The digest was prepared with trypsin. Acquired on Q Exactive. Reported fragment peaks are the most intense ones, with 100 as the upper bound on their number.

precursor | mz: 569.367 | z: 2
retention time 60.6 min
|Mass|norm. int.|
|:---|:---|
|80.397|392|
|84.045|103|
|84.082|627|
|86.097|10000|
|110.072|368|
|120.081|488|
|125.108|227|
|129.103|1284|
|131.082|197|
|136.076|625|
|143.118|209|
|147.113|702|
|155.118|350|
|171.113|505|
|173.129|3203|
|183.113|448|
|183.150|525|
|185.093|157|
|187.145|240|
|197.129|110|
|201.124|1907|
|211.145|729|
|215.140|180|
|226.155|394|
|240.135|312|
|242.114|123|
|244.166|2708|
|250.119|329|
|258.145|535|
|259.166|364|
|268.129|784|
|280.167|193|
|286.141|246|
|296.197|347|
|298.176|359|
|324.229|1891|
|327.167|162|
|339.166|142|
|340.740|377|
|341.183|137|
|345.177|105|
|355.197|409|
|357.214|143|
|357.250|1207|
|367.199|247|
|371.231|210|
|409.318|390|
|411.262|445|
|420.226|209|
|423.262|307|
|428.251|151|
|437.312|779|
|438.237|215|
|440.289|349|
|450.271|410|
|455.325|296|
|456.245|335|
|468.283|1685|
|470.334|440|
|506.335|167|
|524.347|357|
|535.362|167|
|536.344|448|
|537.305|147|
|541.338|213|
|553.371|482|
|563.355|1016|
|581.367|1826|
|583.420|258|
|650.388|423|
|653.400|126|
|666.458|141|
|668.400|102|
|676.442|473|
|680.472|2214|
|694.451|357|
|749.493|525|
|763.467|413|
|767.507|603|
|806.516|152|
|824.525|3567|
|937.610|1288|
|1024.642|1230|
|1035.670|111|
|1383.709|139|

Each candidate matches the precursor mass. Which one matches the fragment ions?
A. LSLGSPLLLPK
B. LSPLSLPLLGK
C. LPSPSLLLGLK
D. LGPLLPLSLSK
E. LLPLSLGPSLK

Candidate A, LSLGSPLLLPK.

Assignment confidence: 99%
Fragment matches:
147.11	y1
244.17	y2
357.25	y3
470.33	y4
583.42	y5
680.47	y6
340.74	y6(2+)
767.51	y7
824.53	y8
937.61	y9
1024.64	y10
201.12	b2
371.23	b4
668.40	b7
129.10	y1-H2O
226.16	y2-H2O
749.49	y7-H2O
806.52	y8-H2O
183.11	b2-H2O
296.20	b3-H2O
537.31	b6-H2O
650.39	b7-H2O
763.47	b8-H2O
173.13	a2
143.12	internal LG-CO
171.11	internal LG
183.15	internal PL-CO
185.09	internal SP
211.15	internal PL
240.14	internal SLG-H2O
242.11	internal GSP
258.15	internal SLG
280.17	internal SPL-H2O
298.18	internal SPL
324.23	internal PLL
345.18	internal SLGS
355.20	internal LGSP
411.26	internal SPLL
437.31	internal PLLL
84.08	immonium K-NH3
86.10	immonium L/I